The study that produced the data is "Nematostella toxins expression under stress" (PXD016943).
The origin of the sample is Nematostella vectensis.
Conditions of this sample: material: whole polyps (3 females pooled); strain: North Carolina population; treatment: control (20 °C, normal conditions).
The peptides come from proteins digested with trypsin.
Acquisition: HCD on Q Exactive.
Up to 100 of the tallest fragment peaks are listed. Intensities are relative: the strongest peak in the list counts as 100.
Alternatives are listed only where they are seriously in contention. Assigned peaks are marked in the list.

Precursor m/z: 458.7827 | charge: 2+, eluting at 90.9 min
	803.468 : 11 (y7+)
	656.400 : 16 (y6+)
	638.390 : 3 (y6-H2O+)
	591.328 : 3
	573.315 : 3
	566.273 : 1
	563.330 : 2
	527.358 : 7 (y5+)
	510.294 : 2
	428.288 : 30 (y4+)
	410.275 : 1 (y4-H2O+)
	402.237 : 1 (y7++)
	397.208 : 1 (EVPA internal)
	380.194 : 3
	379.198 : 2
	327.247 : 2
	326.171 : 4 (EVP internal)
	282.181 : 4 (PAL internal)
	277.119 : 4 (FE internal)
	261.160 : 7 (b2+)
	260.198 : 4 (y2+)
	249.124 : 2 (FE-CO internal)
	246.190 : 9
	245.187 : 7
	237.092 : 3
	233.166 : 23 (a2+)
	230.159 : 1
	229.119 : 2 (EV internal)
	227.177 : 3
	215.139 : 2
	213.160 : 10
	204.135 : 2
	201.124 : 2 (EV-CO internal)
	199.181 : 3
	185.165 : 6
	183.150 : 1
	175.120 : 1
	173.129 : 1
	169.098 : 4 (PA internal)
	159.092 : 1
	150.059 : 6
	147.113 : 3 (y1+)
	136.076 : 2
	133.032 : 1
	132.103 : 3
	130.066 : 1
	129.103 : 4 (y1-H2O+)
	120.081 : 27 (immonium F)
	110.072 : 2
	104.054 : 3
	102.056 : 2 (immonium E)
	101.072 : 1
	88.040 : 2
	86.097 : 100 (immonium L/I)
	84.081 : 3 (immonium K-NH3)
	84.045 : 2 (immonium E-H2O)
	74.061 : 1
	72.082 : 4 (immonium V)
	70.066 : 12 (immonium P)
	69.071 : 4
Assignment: IFEVPALK, 99%
Mods: none
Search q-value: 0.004
Species: Nematostella vectensis
Residues the ladder does not order: P5-A6